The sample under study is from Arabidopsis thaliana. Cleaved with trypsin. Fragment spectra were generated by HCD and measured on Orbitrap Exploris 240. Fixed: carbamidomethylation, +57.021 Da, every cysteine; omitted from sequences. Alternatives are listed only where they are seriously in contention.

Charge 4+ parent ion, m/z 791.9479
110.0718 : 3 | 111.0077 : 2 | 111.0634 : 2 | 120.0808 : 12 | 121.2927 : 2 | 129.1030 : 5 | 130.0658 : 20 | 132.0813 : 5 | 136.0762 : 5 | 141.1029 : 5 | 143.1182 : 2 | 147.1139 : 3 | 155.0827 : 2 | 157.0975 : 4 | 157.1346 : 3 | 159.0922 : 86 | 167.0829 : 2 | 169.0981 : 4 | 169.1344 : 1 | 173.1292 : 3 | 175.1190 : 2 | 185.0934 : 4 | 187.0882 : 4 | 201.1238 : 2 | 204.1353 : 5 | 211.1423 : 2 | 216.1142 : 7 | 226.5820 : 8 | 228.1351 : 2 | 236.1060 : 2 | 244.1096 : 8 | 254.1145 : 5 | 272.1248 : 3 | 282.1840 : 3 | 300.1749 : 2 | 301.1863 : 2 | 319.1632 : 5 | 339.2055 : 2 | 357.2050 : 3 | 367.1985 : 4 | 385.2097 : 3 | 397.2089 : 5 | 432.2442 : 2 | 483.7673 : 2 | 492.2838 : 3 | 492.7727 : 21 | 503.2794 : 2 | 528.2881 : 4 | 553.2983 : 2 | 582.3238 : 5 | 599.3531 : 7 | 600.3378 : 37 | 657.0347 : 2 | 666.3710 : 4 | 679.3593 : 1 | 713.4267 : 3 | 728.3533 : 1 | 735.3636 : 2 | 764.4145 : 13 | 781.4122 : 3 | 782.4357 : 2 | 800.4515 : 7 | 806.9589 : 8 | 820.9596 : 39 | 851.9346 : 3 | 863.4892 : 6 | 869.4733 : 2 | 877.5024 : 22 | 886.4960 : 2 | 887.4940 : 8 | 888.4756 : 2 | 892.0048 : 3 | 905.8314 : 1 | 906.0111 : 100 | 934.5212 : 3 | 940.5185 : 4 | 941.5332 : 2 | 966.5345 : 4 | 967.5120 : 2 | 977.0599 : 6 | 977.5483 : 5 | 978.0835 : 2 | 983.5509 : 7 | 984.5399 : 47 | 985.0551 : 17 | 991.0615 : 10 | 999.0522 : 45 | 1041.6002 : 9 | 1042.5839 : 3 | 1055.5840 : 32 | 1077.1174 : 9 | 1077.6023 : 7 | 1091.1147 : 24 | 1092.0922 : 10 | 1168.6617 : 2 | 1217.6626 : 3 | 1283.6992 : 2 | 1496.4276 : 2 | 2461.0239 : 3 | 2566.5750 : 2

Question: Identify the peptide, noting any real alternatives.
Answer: NWLRRDLNVVGFGLIGWLAPSSIPAIN(deam)GK (0.98)

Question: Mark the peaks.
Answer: b(16)(2+) = 906.0111; Imm-W = 159.0922; y(10) = 984.5399; b(17)(2+) = 999.0522; b(14)(2+) = 820.9596; y(6) = 600.3378; y(11) = 1055.5840; b(19)(2+) = 1091.1147; b(15)(2+) = 877.5024; y(10)(2+) = 492.7727; b(13)(2+) = 764.4145; Imm-F = 120.0808; int(GW) = 244.1096; y(9) = 887.4940; y(8) = 800.4515; int(GW-CO) = 216.1142; int(PAIN(deam)) = 397.2089; y(2) = 204.1353; y(1)-H2O = 129.1030; int(PSS-H2O) = 254.1145; int(AP-CO) = 141.1029; y(3) = 319.1632; y(10)-H2O = 966.5345; b(17)(3+) = 666.3710; int(AP) = 169.0981; int(VG) = 157.0975; int(PS) = 185.0934; y(11)(2+) = 528.2881; y(7) = 713.4267; int(PSSI) = 385.2097; y(1) = 147.1139; int(LAP) = 282.1840; b(22)-H2O(2+) = 1217.6626; int(PSS) = 272.1248; int(SI-CO) = 173.1292; int(LN) = 228.1351; int(WL) = 300.1749; int(PSSIPA) = 553.2983; y(5) = 503.2794; y(4) = 432.2442; y(12) = 1168.6617; y(10)-H2O(2+) = 483.7673; int(SI) = 201.1238; y(10)-NH3 = 967.5120; int(PS-H2O) = 167.0829; y(9)-H2O = 869.4733

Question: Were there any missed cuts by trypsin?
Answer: n = 2; after R4 and R5.

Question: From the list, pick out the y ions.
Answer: y1, y2, y3, y4, y5, y6, y7, y8, y9, y10, y11 and y12.

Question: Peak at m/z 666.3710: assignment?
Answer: m/z 666.3710, ion b(17)(3+), the first 17 residues (NWLRRDLNVVGFGLIGW), charge 3+.

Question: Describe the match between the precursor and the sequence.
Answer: The expected m/z is 791.9396, making the error +10.4 ppm.